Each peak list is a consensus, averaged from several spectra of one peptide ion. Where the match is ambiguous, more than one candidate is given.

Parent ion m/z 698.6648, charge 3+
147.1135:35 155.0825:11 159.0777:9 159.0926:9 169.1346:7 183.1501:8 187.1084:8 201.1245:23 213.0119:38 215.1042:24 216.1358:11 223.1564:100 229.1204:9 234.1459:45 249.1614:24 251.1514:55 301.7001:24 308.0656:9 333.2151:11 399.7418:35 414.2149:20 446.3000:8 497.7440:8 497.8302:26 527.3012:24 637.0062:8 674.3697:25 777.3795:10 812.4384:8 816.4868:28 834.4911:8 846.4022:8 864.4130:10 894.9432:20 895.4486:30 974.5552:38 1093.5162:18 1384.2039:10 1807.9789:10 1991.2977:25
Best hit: HIYLFC(cam)S(ph)AGMSTSLLVSK, probability 70%; or HIYLFC(cam)SAGMS(ph)TSLLVSK, probability 15%; or HIYLFC(cam)SAGMST(ph)SLLVSK, probability 5%; or HIYLFC(cam)SAGMSTS(ph)LLVSK, probability 5%
Protein match: PTS system N,N'-diacetylchitobiose-specific EIIB component (chbB, P69795); Residues: 5-22
Fragment ions, assuming the first:
y1 147.1135
internal-VS 187.1084
internal-SL 201.1245
y2-H2O 216.1358
a2 223.1564
y2 234.1459
b2 251.1514
y3 333.2151
b3 414.2149
y4 446.3000
b4 527.3012
b5 674.3697
y8-H2O 816.4868
y8 834.4911

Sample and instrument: The sample originates from Escherichia coli. The fragments were produced by HCD.